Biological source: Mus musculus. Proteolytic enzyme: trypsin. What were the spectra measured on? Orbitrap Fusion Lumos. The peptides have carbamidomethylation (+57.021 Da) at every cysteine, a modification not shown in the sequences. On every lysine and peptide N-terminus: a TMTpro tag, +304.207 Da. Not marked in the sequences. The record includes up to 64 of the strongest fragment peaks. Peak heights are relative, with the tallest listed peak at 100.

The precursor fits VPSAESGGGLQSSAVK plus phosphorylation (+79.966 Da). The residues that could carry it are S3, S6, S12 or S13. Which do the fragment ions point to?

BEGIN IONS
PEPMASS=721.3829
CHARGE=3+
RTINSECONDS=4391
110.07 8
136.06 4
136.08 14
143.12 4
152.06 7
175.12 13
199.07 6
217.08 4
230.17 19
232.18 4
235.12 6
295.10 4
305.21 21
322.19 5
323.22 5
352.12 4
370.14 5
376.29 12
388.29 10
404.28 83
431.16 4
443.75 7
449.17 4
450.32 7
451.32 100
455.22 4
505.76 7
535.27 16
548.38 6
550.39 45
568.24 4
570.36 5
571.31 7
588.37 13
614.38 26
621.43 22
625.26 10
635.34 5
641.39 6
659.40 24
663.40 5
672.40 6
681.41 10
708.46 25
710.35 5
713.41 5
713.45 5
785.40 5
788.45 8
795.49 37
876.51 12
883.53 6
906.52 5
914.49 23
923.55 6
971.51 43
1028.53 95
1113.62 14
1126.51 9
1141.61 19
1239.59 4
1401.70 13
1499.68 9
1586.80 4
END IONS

S6 accounts for b3 at 588.37, b4 at 659.40 and b5 at 788.45, which S3 cannot do. For y5 at 795.49, y6 at 923.55 and b9 at 1126.51, S6 gives a match and placement on S12 gives none. Supporting ion data: y4 at 708.46, y5 at 795.49 and b9 at 1126.51. Fit: S6, not S13. S6 bears the modification, and the peptide is VPSAES(ph)GGGLQSSAVK.

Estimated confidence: 0.99
Peak identities:
- y1 +K, 451.32
- y2 +V, 550.39
- y3 +A, 621.43
- y4 +S, 708.46
- y5 +S, 795.49
- y6 +Q, 923.55
- b1 +V, 404.28
- b3 +PS, 588.37
- b4 +A, 659.40
- b5 +E, 788.45
- b9, 1126.51
- b10 +L, 1239.59
- y6-NH3, 906.52
- b3-H2O, 570.36
- b4-H2O, 641.39
- b7-H3PO4, 914.49
- b8-H3PO4, 971.51
- b9-H3PO4, 1028.53
- b10-H3PO4, 1141.61
- a1, 376.29
- whole tag, 305.21